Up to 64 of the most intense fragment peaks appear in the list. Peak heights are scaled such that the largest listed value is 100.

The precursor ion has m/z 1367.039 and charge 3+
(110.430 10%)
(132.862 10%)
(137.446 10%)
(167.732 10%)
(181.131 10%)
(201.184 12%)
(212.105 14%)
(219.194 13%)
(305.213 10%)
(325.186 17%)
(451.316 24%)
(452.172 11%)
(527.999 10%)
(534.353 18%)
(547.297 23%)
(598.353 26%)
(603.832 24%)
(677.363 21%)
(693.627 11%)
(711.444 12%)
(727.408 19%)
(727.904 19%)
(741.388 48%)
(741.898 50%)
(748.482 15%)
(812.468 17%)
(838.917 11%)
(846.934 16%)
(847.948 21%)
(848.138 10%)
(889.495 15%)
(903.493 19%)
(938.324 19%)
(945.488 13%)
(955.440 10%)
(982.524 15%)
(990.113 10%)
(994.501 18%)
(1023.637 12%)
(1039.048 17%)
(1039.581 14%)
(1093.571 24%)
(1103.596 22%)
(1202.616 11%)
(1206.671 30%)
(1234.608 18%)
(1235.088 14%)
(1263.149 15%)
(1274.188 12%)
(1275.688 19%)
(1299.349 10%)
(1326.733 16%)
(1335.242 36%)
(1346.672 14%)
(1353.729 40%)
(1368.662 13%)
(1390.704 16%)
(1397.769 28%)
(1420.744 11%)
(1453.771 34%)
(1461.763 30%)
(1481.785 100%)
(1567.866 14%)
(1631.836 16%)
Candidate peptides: {"[iTRAQ8plex]-FRC[Carbamidomethyl]PEVLFQPNLTGLEM[Oxidation]DGIADSTFQTIM[Oxidation]K[iTRAQ8plex]": "99%"}
PTMs: an iTRAQ 8-plex tag on the N-terminus, carbamidomethylation on C3, oxidation on M17, oxidation on M29 and an iTRAQ 8-plex tag on K30 | Backbone bonds with an ion: 18 of 29 | Order not fixed by the main ion series: F1-E5, P10-N11, T13-G14, M17-D18, S23-T27
Peak assignments:
305.213	whole tag
325.186	internal PNL
451.316	y1
534.353	y2-CH4SO
547.297	b6(2+)
598.353	y2
603.832	b7(2+)
677.363	b8(2+)
711.444	y3
741.388	b9(2+)
748.482	y4-CH4SO
846.934	b11(2+)
903.493	b12(2+)
945.488	b13-NH3(2+)
982.524	b14(2+)
994.501	b5
1039.048	b15(2+)
1093.571	b6
1103.596	b16(2+)
1206.671	b7
1234.608	b18(2+)
1263.149	b19(2+)
1275.688	y8
1346.672	b21-NH3(2+)
1353.729	b8
1390.704	y9
1461.763	y10
1481.785	b9
1567.866	y12-CH4SO
1631.836	y12

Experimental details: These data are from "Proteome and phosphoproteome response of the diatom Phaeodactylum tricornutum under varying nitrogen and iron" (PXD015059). This one is from Phaeodactylum tricornutum. The digestion used trypsin. MS/MS acquired on LTQ Orbitrap Velos.